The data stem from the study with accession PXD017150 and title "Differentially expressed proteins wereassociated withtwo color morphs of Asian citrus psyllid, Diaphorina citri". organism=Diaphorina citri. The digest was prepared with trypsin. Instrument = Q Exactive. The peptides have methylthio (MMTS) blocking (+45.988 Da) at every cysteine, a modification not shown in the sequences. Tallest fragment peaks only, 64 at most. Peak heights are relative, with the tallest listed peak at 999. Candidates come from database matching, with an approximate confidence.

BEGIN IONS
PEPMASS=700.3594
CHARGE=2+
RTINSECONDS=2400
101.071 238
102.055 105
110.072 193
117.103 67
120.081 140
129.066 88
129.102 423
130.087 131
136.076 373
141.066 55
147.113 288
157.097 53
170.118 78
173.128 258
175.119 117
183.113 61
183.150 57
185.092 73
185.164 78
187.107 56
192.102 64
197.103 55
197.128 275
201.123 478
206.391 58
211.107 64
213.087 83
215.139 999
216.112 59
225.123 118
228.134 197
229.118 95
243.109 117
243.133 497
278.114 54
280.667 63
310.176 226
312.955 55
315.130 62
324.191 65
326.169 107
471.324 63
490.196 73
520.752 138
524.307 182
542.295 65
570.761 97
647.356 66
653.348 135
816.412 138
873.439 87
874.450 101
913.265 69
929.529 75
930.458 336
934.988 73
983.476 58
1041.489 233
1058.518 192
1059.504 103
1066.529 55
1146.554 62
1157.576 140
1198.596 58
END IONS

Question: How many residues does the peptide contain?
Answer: Its length is 11 residues.

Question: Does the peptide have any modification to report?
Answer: No, none.

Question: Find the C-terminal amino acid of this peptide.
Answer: Lysine (K).

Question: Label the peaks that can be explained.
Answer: [(215.139, "a2"), (243.133, "b2"), (129.102, "y1-H2O"), (136.076, "Y immonium"), (930.458, "y7"), (147.113, "y1"), (101.071, "Q immonium"), (1041.489, "y8-NH3"), (310.176, "y2"), (228.134, "int(VQ)"), (1058.518, "y8"), (524.307, "y4"), (1157.576, "y9"), (520.752, "y8-H2O^2"), (816.412, "y6"), (653.348, "y5"), (130.087, "y1-NH3"), (225.123, "b2-H2O"), (243.109, "int(QN)"), (102.055, "a1"), (324.191, "b3-H2O"), (278.114, "int(NY)")]

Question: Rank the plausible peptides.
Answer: EIVQNYETLYK
Reliability: 99%
Other contenders: none found

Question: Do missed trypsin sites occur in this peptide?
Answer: No missed sites.

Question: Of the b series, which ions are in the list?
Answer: b2.

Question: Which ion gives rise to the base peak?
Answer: Peak m/z 215.139 -> a2: the first 2 residues (EI), charge 1+, minus CO.